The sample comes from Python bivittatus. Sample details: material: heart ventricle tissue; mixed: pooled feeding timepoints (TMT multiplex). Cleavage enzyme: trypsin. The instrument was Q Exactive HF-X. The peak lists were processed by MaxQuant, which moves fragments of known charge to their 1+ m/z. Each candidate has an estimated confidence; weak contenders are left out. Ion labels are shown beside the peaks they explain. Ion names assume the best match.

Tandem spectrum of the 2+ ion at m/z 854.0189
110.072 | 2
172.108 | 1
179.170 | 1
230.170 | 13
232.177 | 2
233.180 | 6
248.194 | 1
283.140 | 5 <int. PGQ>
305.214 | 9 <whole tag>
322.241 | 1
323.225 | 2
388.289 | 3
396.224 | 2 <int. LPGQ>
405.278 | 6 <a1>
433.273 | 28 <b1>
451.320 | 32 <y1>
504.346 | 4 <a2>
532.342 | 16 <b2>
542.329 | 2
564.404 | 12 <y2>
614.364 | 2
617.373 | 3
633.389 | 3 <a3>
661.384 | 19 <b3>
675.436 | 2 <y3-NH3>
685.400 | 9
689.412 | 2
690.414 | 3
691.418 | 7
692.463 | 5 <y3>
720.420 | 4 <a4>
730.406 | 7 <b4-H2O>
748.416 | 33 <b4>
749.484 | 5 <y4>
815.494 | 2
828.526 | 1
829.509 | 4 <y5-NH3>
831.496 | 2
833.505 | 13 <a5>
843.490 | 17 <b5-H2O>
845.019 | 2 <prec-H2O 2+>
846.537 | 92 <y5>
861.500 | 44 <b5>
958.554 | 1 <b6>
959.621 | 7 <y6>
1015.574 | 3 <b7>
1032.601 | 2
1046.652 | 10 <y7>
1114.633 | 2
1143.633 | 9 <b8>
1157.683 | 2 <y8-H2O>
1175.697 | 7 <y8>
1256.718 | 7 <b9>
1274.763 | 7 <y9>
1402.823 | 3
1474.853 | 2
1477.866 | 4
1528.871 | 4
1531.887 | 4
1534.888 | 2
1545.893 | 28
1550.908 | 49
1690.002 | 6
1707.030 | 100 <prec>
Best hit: (+304.21)-QVESLPGQIK(+304.21)
Reliability: near certain, 99%
Modifications: a TMTpro tag on the N-terminus and a TMTpro tag on K10 | Chemical formula: C64[13C]14H133N15[15N]4O22 | Calculated monoisotopic mass: 1706.0224 Da | Share of listed intensity explained: 75% | Backbone bonds with an ion: 9 of 9 | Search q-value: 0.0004 | Protein: SUN domain-containing protein 2-like (LOC103056153, A0A9F3QS60) | Organism: Python bivittatus | Observed mass: 1706.023 Da